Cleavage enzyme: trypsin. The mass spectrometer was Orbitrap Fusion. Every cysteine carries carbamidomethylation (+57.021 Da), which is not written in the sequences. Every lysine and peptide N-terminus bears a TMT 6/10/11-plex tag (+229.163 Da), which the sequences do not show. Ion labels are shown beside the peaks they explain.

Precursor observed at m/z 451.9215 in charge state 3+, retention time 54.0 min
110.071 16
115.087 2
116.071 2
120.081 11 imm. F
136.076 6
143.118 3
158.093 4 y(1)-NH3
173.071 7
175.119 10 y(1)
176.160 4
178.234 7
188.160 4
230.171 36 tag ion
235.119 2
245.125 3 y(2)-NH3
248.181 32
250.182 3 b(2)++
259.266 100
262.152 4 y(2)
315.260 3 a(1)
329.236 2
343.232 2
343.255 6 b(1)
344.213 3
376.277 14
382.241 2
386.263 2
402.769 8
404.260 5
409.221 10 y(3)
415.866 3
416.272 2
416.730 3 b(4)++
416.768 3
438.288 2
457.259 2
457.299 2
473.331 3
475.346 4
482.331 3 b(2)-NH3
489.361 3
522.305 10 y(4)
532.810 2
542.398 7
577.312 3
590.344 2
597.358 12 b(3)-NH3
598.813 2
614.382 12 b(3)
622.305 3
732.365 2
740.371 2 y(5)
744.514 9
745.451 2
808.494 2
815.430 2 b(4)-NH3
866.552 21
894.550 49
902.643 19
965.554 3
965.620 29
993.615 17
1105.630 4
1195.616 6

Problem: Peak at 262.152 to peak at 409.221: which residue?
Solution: With a residue mass of 147.068, phenylalanine (F) matches the gap of 147.069.

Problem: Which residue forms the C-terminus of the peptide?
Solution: R, arginine.

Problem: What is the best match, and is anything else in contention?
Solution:
1) LRDW(diox)LFSR, strong, 90%

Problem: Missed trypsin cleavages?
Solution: Missed cleavages: 1; C-terminal to R2.

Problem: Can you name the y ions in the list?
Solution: y1, y2, y3, y4 and y5.

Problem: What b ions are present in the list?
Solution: b1, b2, b3 and b4.

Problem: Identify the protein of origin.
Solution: Leucine--tRNA ligase (leuS, P36430), residues 412 to 419.